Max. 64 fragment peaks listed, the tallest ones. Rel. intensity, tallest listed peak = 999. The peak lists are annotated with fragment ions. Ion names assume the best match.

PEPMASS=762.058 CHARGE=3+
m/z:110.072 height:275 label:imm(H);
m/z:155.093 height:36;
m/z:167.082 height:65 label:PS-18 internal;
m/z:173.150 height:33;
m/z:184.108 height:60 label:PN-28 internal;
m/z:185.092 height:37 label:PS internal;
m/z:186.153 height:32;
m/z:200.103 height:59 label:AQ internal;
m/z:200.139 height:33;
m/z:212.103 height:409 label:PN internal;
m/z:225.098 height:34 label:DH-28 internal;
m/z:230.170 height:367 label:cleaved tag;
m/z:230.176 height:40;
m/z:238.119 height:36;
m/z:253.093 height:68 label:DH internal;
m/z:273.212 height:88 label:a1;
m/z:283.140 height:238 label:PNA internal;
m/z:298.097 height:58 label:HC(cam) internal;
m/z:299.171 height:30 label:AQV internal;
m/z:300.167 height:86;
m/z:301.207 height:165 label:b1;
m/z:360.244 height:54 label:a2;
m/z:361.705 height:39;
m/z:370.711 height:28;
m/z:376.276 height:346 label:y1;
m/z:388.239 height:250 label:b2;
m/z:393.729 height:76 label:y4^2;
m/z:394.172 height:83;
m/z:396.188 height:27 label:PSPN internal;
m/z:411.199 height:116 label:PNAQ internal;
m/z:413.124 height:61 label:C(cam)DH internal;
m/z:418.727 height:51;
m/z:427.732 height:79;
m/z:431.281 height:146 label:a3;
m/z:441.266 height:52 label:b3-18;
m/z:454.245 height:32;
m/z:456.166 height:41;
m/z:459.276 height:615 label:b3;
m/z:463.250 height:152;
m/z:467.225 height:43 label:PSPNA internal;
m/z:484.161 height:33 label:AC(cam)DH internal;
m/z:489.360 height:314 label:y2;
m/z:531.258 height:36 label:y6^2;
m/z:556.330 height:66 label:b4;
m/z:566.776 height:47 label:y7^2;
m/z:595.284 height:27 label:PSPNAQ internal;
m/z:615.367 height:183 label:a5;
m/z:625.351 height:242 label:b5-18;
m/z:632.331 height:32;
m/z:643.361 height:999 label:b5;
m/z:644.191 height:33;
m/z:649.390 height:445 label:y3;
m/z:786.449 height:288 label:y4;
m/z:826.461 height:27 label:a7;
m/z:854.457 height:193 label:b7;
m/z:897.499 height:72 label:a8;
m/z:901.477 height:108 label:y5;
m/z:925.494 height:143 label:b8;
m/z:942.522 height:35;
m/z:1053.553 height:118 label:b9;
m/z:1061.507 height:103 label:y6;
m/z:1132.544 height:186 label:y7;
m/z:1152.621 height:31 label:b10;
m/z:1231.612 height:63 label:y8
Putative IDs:
#1 (tmt)-ASAPSPNAQVAC(cam)DHC(cam)LK(tmt) (99%)
Modifications: a TMT 6/10/11-plex tag on the N-terminus, carbamidomethylation on C12, carbamidomethylation on C15 and a TMT 6/10/11-plex tag on K17
Chemical formula: C90[13C]8H160N26[15N]2O30S2
Calculated mass: 2283.1506 Da
Matched intensity: 89%
Source protein: E3 ubiquitin/ISG15 ligase TRIM25 (TRIM25, Q14258)
Measured neutral mass: 2283.152 Da

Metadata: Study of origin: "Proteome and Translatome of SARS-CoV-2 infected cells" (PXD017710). The sample comes from Homo sapiens. Sample conditions: run type: fraction series; material: cells; fraction: 4. Peptides were produced with trypsin as the protease. Peptides were fragmented with HCD and the spectra were recorded on Q Exactive HF.